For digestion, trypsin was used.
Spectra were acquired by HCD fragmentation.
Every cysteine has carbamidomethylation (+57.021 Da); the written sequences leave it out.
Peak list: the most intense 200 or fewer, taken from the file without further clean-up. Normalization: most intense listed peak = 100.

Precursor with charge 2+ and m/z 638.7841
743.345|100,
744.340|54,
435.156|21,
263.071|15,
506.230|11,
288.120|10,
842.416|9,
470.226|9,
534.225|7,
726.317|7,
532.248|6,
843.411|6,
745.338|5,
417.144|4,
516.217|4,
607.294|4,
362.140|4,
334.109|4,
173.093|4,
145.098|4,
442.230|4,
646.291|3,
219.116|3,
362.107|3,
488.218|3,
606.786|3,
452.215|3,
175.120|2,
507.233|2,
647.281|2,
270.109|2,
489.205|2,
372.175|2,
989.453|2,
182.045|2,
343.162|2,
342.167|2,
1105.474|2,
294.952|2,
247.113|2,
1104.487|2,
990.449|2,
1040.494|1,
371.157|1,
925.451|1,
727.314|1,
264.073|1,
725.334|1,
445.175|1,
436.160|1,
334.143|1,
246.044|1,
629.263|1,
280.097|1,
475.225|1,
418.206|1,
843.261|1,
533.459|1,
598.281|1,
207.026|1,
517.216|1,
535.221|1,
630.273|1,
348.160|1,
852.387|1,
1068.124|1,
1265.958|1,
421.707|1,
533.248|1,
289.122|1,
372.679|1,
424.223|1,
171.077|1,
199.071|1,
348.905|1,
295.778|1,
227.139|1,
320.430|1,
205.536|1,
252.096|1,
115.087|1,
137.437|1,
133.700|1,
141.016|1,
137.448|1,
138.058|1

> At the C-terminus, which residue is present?
R = arginine.

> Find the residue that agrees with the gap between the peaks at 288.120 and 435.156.
Subtraction gives 147.036, which matches the residue mass of methionine (M) with oxidation (147.035).

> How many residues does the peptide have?
Residues: 13.

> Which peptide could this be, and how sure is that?
TADM(ox)VPNGGGGER
P(correct): 0.99
Close rivals: none found

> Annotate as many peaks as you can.
a2+ = 145.098, b2+ = 173.093, y1+ = 175.120, internal M(ox)V-CO = 219.116, internal M(ox)V = 247.113, internal DM(ox) = 263.071, internal DM(ox) isotope = 264.073, b3-H2O+ = 270.109, b3+ = 288.120, b3+ isotope = 289.122, internal ADM(ox) = 334.109, internal DM(ox)V = 362.140, b4-CH4SO+ = 371.157, y8++ = 372.175, y8++ isotope = 372.679, b4-H2O+ = 417.144, y4+ = 418.206, y9++ = 421.707, b4+ = 435.156, b4+ isotope = 436.160, b5-CH4SO+ = 470.226, y5+ = 475.225, a5+ = 506.230, a5+ isotope = 507.233, b5-H2O+ = 516.217, b5-H2O+ isotope = 517.216, y6+ = 532.248, y6+ isotope = 533.248, b5+ = 534.225, prec-CH4SO++ = 606.786, y7-NH3+ = 629.263, y7+ = 646.291, y8-H2O+ = 725.334, y8-NH3+ = 726.317, y8+ = 743.345, y9+ = 842.416, b10-CH4SO+ = 852.387, y10-CH4SO+ = 925.451, y10+ = 989.453, y10+ isotope = 990.449, y11+ = 1104.487

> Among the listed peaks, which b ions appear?
b2, b3, b4 and b5.